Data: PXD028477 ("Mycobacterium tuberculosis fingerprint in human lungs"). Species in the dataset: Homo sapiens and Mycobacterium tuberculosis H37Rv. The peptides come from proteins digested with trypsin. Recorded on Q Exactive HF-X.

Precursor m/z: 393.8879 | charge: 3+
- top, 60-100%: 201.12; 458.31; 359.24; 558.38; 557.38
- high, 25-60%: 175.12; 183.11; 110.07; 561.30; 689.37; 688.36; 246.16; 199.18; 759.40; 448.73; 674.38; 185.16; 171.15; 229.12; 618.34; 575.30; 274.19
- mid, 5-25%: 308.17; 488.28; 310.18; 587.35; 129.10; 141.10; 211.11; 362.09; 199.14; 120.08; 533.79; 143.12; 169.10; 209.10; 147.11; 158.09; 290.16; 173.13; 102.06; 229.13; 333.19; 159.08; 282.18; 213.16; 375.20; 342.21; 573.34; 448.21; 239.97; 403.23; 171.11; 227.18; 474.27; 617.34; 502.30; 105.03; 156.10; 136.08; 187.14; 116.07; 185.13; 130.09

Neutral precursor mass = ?
1178.642 Da, found by subtracting 1.00728 from the m/z and multiplying the difference by 3.

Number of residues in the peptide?
Residues: 11.

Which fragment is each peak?
y1 = 175.12, y2 = 274.19, y3 = 403.23, y4 = 502.30, y6 = 688.36, y7 = 759.40, y8 2+ = 448.73, y10 2+ = 533.79, b2 = 171.11, y1-NH3 = 158.09, a2 = 143.12, imm(E) = 102.06, imm(H) = 110.07

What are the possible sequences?
IGIHAGEVEVR, very high, 99%

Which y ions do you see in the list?
y1, y2, y3, y4, y6, y7, y8 and y10.

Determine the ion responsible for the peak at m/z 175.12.
The identity of the m/z 175.12 peak is y1: the last residue (R), charge 1+.

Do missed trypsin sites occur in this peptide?
No missed sites.